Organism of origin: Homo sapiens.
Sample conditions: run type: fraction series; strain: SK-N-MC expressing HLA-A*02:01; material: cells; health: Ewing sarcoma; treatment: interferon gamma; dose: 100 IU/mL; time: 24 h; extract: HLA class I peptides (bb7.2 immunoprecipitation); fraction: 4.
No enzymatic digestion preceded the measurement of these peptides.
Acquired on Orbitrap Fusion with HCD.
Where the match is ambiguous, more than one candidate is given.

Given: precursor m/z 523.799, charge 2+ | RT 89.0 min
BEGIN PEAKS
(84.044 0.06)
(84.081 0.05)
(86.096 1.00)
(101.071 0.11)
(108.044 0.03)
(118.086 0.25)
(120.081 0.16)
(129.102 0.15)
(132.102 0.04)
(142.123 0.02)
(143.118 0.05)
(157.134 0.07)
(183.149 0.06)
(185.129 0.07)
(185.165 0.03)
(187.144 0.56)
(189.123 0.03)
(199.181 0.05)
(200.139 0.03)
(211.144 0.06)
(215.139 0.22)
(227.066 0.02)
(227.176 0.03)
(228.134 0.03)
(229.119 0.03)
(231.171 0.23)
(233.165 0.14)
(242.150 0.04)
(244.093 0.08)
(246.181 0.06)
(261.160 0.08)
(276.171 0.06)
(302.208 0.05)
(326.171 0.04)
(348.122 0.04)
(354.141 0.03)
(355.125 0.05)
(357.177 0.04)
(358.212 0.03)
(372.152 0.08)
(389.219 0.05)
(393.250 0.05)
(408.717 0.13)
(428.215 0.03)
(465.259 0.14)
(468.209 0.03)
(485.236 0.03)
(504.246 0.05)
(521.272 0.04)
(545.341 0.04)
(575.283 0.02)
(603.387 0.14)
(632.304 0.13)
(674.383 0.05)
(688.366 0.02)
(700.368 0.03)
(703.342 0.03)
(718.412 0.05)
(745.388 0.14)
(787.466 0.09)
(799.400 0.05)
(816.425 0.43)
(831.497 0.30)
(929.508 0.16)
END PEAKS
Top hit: FIQDQIALV
How sure: 0.99
Formula: C49H79N11O14 | Theoretical neutral mass: 1045.5808 Da | Bond coverage: 7 of 8 | Taxon: Homo sapiens
Assigned peaks:
118.086: y1 +V
231.171: y2 +L
302.208: y3 +A
261.160: b2 +FI
389.219: b3 +Q
504.246: b4 +D
632.304: b5 +Q
745.388: b6 +I
816.425: b7 +A
929.508: b8 +L
799.400: b7-NH3
233.165: a2
157.134: IA-CO internal
185.129: IA internal
242.150: IQ internal
244.093: QD internal
357.177: IQD internal
372.152: QDQ internal
428.215: DQIA internal
485.236: IQDQ internal
84.044: Q-NH3 immonium
86.096: L/I immonium
101.071: Q immonium
120.081: F immonium